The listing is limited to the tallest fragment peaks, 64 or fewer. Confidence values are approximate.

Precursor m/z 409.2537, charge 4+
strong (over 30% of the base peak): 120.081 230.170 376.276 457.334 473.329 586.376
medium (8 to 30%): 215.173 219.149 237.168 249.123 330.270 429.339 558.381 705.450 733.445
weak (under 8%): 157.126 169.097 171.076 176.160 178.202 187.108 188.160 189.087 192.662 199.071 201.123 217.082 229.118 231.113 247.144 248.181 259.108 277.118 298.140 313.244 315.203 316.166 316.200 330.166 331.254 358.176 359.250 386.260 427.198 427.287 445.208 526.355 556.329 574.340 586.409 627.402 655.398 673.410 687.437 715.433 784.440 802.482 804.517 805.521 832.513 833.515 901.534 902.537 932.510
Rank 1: K(tmt)VEFVSELPK(tmt)
Confidence: very likely
Modified residues: a TMT 6/10/11-plex tag on K1 and a TMT 6/10/11-plex tag on K10 | Calculated mass: 1632.9856 Da | Precursor mass error: +0.0 ppm | Explained intensity: 86% | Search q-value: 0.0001 | Source protein: Acyl-coenzyme A synthetase ACSM1, mitochondrial (Acsm1, Q91VA0) | Location: 545-554 | Protein's organism: Mus musculus
Labelled peaks:
473.329 → y2
230.170 → cleaved tag
376.276 → y1
586.376 → b3
120.081 → Imm-F
457.334 → b2
237.168 → y2++
733.445 → b4
429.339 → a2
705.450 → a4
330.270 → a1
219.149 → internal-FV-CO
249.123 → internal-EF-CO
558.381 → a3
217.082 → internal-SE
277.118 → internal-EF
199.071 → internal-SE-H2O
169.097 → internal-VS-H2O
901.534 → b6-H2O
189.087 → internal-SE-CO
247.144 → internal-FV
229.118 → internal-VE
586.409 → y3
802.482 → y5
187.108 → internal-VS
259.108 → internal-EF-H2O
201.123 → internal-VE-CO
715.433 → b4-H2O
359.250 → y1-NH3
805.521 → a5 M+1
804.517 → a5
330.166 → internal-SEL
832.513 → b5

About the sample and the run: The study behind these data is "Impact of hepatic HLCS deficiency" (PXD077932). Derived from Mus musculus. Conditions of this sample: run type: fraction series; material: liver; genotype: Hlcs floxed; time: 24 h fasted; tmt mix: eGFP-injected control and iCre-injected Hlcs liver knockout; fraction: 5. Digest: trypsin. Precursors were fragmented using HCD; instrument: Orbitrap Fusion Lumos.